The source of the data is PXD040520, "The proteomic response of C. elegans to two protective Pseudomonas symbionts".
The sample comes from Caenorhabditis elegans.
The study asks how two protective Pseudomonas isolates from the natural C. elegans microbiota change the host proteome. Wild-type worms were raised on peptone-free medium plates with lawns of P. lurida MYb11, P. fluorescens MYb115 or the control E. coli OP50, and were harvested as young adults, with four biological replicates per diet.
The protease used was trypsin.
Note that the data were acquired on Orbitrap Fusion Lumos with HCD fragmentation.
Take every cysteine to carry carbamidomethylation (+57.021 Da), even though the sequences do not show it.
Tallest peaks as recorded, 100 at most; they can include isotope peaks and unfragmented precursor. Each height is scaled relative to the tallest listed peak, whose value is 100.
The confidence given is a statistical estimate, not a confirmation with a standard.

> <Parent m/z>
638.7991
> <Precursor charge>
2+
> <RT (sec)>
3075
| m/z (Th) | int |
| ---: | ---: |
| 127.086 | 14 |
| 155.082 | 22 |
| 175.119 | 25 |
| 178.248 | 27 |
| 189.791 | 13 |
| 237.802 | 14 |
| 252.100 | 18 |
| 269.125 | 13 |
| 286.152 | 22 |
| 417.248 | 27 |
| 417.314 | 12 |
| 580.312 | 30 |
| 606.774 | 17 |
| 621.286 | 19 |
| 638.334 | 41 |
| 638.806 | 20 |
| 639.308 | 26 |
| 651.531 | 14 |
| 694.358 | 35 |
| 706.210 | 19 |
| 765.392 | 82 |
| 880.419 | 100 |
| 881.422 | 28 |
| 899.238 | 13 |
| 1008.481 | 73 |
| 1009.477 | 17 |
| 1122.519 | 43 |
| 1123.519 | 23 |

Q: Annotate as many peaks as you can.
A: 175.119 (y1+), 417.248 (y3+), 580.312 (y4+), 694.358 (y5+), 765.392 (y6+), 880.419 (y7+), 1008.481 (y8+), 1122.519 (y9+), 155.082 (b2+), 269.125 (b3+), 286.152 (y2-H2O+), 252.100 (b3-NH3+), 127.086 (a2+), 638.806 (parent++), 639.308 (parent++ iso1), 881.422 (y7+ iso1), 1009.477 (y8+ iso1), 1123.519 (y9+ iso1)

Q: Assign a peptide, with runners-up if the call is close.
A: GPNQDANYLER
Estimated confidence: 99%

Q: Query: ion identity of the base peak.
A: m/z 880.419 = y7+; the last 7 residues (DANYLER), charge 1+.

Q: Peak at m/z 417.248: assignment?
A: m/z 417.248 is y3+: the last 3 residues (LER), charge 1+.

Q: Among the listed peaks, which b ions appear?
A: b2 and b3.